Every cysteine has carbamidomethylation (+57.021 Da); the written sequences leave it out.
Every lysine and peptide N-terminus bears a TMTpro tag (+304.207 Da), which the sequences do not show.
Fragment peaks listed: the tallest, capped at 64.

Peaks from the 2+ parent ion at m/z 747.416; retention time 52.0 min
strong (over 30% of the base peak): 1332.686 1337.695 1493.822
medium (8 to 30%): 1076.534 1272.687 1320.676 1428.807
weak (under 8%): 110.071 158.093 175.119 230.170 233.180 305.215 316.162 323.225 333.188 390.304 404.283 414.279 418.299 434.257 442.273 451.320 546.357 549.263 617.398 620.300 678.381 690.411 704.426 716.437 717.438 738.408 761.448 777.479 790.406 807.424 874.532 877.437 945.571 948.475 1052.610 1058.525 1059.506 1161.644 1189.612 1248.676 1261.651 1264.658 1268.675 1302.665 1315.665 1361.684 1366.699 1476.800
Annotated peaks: 175.12: y1 +R, 333.19: y3 +SA, 549.26: y5 +SE, 620.30: y6 +A, 790.41: y8 +GL, 877.44: y9 +S, 948.48: y10 +A, 1076.53: y11 +Q, 418.30: b1 +L, 546.36: b2 +Q, 617.40: b3 +A, 704.43: b4 +S, 761.45: b5 +G, 874.53: b6 +L, 945.57: b7 +A, 1161.64: b9 +SE, 1248.68: b10 +S, 158.09: y1-NH3, 316.16: y3-NH3, 1058.53: y11-H2O, 1059.51: y11-NH3, 390.30: a1, 738.41: precursor-H2O++, 1493.82: precursor, 305.22: intact tag
Call: LQASGLASESAR
P(correct): 99%
PTMs: only the fixed ones; Chemical formula: C56[13C]7H109N17[15N]2O22; Backbone bonds with an ion: 10 of 11; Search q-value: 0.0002; Source protein: Adenomatous polyposis coli protein (Apc, P70478); Position in protein: 1334-1345; Protein's organism: Rattus norvegicus; Observed mass: 1492.817 Da; Order taken from the database: S8-E9

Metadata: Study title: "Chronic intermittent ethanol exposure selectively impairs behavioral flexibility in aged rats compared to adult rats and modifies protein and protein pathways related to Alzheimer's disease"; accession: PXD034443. The sample analysed here came from Rattus norvegicus. The sample: material: hippocampus; time: young adult (8 weeks old at start); tmt mix: ethanol gavage and water gavage rats; fraction: 1. The enzyme used for digestion was trypsin. Run on Q Exactive HF.